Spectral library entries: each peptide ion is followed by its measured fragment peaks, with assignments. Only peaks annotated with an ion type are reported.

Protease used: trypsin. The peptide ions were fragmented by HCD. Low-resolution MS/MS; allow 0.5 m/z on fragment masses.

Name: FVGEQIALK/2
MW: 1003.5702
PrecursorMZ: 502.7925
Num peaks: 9
147.21 18 y1
219.26 100 a2
247.22 21 b2
260.19 12 y2
331.30 19 y3
444.32 12 y4
758.58 94 y7
759.49 21 y7 isotope
857.54 15 y8
Confidence: very high, 99%

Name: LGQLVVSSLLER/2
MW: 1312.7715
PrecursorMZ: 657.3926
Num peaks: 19
171.17 8 b2
175.23 11 y1
299.26 53 b3
384.30 7 a4
412.26 10 b4
494.40 4 b5-NH3
511.38 9 b5
530.36 5 y4
617.48 12 y5
704.56 45 y6
705.48 5 y6 isotope
785.49 4 y7-H2O
803.60 100 y7
804.57 18 y7 isotope
902.71 61 y8
903.59 15 y8 isotope
1015.85 40 y9
1016.82 14 y9 isotope
1200.81 6 y11
Confidence: very high, 99%

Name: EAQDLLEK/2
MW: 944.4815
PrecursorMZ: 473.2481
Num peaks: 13
129.16 81 y1-H2O
147.19 98 y1
173.18 60 a2
183.12 72 b2-H2O
201.18 36 b2
276.23 59 y2
311.21 66 b3-H2O
373.24 20 y6++
389.32 64 y3
464.58 68 precursor-H2O++
502.32 61 y4
617.46 100 y5
745.57 70 y6
Confidence: very high, 99%

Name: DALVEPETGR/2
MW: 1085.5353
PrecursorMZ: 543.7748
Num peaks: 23
159.12 13 a2
175.21 3 y1
187.13 35 b2
232.22 2 y2
272.18 4 a3
280.31 5 y5++
300.20 53 b3
316.24 4 y3-NH3
333.32 9 y3
371.28 2 a4
399.28 12 b4
462.36 2 y4
528.33 2 b5
559.41 100 y5
560.39 15 y5 isotope
670.44 10 y6-H2O
671.54 3 y6-H2O isotope
688.48 70 y6
689.48 11 y6 isotope
787.58 62 y7
788.60 12 y7 isotope
900.66 8 y8
901.63 2 y8 isotope
Confidence: very high, 99%